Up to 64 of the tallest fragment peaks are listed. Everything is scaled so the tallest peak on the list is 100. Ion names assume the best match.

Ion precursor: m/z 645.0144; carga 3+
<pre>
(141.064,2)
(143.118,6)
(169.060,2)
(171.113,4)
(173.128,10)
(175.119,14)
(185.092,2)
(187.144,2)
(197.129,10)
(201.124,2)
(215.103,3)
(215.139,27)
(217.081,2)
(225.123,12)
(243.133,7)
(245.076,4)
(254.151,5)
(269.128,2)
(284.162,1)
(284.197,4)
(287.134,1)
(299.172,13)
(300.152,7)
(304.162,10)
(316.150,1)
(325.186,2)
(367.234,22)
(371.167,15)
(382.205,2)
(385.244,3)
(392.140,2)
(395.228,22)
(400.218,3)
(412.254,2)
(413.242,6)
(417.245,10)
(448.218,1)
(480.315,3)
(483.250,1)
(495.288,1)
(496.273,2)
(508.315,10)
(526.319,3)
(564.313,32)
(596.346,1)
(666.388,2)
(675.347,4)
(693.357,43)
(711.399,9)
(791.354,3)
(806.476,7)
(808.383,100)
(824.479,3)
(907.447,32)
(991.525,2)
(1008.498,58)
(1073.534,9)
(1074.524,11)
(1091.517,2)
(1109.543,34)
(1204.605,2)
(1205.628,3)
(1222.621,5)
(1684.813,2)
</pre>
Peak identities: 143.12 is LG-28 internal, 171.11 is LG internal, 173.13 is TV-28 internal, 175.12 is y1, 201.12 is TV internal, 215.10 is VD internal, 215.14 is a2, 217.08 is DE-28 internal, 225.12 is b2-18, 243.13 is b2, 245.08 is DE internal, 284.20 is LGL internal, 287.13 is y2-17, 299.17 is LGQ internal, 300.15 is b3, 304.16 is y2, 316.15 is TVD internal, 385.24 is a4, 395.23 is b4-18, 400.22 is y3-17, 412.25 is LLGQ internal, 413.24 is b4, 417.25 is y3, 508.32 is b5-18, 526.32 is b5, 564.31 is y4, 675.35 is y5-18, 693.36 is y5, 711.40 is b7, 791.35 is y6-17, 806.48 is b8-18, 808.38 is y6, 824.48 is b8, 907.45 is y7, 1008.50 is y8, 1091.52 is y9-18, 1109.54 is y9, 1204.61 is y10-18, 1222.62 is y10
Peptide call: ELGLLGQLTTVDEFLER
Confidence in the match: almost certain, 99%
Molecular formula: C86H141N21O29; Calculated mass: 1932.0204 Da; Explained intensity: 83%; Cleavages seen: 14 of 16; Protein match: NmrA-like domain-containing protein (SMACR_08597, A0A8S8ZUG9); Position in protein: 428-444; Residues the ladder does not order: E1-L2, G6-Q7

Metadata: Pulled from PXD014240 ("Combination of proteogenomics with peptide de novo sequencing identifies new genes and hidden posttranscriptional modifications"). This one is from Sordaria macrospora. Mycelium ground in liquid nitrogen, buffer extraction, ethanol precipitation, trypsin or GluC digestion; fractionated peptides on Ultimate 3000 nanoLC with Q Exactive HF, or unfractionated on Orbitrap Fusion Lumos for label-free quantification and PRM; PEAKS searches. Protease for the digest: trypsin.